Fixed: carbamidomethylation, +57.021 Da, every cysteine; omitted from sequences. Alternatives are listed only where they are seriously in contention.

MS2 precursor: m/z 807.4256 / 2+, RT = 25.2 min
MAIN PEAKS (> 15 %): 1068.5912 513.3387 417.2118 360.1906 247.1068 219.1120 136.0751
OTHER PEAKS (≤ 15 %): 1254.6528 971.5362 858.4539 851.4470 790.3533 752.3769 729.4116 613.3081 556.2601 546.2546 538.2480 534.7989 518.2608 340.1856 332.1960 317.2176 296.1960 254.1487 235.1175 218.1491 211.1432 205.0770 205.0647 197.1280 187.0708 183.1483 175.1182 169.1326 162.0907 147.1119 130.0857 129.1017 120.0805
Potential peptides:
1. [Delta:H(2)C(2)]-YGIGEPLESEPVVAK [fairly confident, 85%]
Mods: an acetaldehyde adduct on the N-terminus
Monoisotopic mass: 1612.8348 Da
Mass error: +1.1 ppm
Source protein: Titin (Ttn, A2ASS6)
Location: 28835-28849
Species: Mus musculus
Peak identities:
129.1017  y1-H2O
130.0857  y1-NH3
136.0751  immonium Y
147.1119  y1
162.0907  a1
169.1326  PV-CO internal
183.1483  PL-CO internal
187.0708  GE internal
197.1280  PV internal
211.1432  PL internal
218.1491  y2
219.1120  a2
247.1068  b2
296.1960  PVV internal
317.2176  y3
332.1960  a3
340.1856  EPL internal
360.1906  b3
417.2118  b4
513.3387  y5
518.2608  a5
534.7989  y10++
546.2546  b5
556.2601  PLESE internal
729.4116  y7
858.4539  y8
971.5362  y9
1068.5912  y10
1254.6528  y12

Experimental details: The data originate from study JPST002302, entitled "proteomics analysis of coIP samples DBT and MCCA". Sample species: Mus musculus. Experimental condition: genotype: wild type; treatment: anti-MCCA antibody pull-down. The proteins had been digested by trypsin. MS/MS on Q Exactive, fragmentation by HCD.